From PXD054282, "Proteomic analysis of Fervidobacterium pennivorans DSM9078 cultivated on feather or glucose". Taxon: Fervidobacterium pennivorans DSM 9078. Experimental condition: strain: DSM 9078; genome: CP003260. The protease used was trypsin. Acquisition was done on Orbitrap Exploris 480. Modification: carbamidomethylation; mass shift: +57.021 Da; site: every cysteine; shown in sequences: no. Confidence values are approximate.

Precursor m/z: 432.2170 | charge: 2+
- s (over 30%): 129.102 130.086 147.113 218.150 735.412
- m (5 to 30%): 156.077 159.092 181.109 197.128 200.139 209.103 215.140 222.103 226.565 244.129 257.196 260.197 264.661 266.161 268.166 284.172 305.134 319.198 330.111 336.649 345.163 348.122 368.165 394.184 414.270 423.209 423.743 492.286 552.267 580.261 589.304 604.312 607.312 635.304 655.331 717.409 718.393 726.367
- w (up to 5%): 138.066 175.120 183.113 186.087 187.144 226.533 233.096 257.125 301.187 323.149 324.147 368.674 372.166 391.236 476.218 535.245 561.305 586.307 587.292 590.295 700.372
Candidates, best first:
* HANAWHK (99%)
Share of listed intensity explained: 50%
Bond coverage: 6 of 6
From protein: Large ribosomal subunit protein bL35 (rpmI, H9UA50)
Position in protein: 28-34
Protein's organism: Fervidobacterium pennivorans
Residues whose order the peaks leave open: none
Fragment assignments: y1-H2O+ (129.102); y1+ (147.113); y1-NH3+ (130.086); b2+ (209.103); b5+ (580.261); y2+ (284.172); a2+ (181.109); y2-H2O+ (266.161); b4+ (394.184); a5+ (552.267); y6+ (726.367); y5+ (655.331); precursor-H2O++ (423.209); immonium W (159.092); b3-H2O+ (305.134); b3+ (323.149); int ANA (257.125); int NAW (372.166)
Probably co-isolated: KKDTMIK/2 at m/z 432.25, with b2+ (257.196); y2+ (260.197); y3+ (391.236); y4+ (492.286); b5+ (604.312); y5+ (607.312); y6+ (735.412)